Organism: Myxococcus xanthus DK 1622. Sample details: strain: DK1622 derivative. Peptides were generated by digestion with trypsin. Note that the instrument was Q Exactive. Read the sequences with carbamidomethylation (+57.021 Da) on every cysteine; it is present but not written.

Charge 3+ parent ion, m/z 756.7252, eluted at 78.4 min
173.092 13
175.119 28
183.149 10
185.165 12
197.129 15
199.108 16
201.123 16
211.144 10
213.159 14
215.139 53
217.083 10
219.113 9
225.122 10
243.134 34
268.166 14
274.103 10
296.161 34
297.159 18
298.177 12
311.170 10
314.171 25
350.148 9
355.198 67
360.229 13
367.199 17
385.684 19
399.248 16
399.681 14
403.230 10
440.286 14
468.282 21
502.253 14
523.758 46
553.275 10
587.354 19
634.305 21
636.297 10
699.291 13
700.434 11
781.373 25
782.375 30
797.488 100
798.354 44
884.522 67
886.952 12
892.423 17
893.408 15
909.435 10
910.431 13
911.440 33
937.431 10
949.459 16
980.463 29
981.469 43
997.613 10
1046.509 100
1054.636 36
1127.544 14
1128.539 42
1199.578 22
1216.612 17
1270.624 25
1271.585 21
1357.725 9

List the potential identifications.
THGAQM(+15.99)GVISSEGLSPLALVER (confidence 0.99)

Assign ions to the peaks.
- 797.488: y7
- 355.198: internal GLSP
- 884.522: y8
- 798.354: b8
- 1054.636: y10
- 911.440: b9
- 980.463: b10-H2O
- 175.119: y1
- 1271.585: b13
- 587.354: y5
- 399.248: y7^2+
- 399.681: b8^2+
- 699.291: b7
- 298.177: internal LSP
- 700.434: y6
- 636.297: b13^2+
- 997.613: y9
- 274.103: internal SEG
- 403.230: y3
- 1357.725: y13
- 350.148: b7^2+

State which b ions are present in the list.
b7, b8, b9 and b13.

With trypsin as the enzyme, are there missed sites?
No missed sites.

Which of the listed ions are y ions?
y1, y3, y5, y6, y7, y8, y9, y10 and y13.

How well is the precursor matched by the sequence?
The calculated m/z comes out at 756.7266, for an error of -1.9 ppm.